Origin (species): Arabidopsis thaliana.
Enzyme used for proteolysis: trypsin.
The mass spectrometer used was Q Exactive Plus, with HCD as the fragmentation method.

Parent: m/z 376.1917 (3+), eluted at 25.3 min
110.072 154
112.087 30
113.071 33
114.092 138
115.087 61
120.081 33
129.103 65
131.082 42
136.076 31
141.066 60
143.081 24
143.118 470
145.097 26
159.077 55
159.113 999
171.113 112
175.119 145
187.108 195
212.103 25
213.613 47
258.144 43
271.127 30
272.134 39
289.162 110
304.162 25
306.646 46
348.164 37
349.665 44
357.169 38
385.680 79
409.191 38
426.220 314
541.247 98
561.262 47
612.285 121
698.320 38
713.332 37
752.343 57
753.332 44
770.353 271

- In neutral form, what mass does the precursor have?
  (m/z − 1.00728) × 3 = 1125.553 Da.

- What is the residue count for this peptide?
  It contains 11 residues.

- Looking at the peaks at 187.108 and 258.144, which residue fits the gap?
  A difference of 71.036 is observed; it matches alanine (A), residue mass 71.037.

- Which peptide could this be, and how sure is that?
    SVAVGTADHNR | 99%

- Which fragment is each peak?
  {"110.072": "immonium H", "112.087": "immonium R-NH3", "131.082": "int. GT-CO", "141.066": "int. GT-H2O", "143.118": "int. VA-CO", "159.077": "int. GT", "159.113": "a2", "171.113": "int. VA", "175.119": "y1", "187.108": "b2", "213.613": "y3++", "258.144": "b3", "271.127": "y4++", "272.134": "y2-NH3", "289.162": "y2", "306.646": "y5++", "348.164": "y6-H2O++", "357.169": "y6++", "385.680": "y7++", "409.191": "y3-NH3", "426.220": "y3", "541.247": "y4", "612.285": "y5", "713.332": "y6", "752.343": "y7-H2O", "753.332": "y7-NH3", "770.353": "y7"}

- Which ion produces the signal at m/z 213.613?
  m/z 213.613: y3++, the last 3 residues (HNR), charge 2+.

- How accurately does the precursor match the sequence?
  The deviation from the calculated m/z of 376.1915 is +0.5 ppm.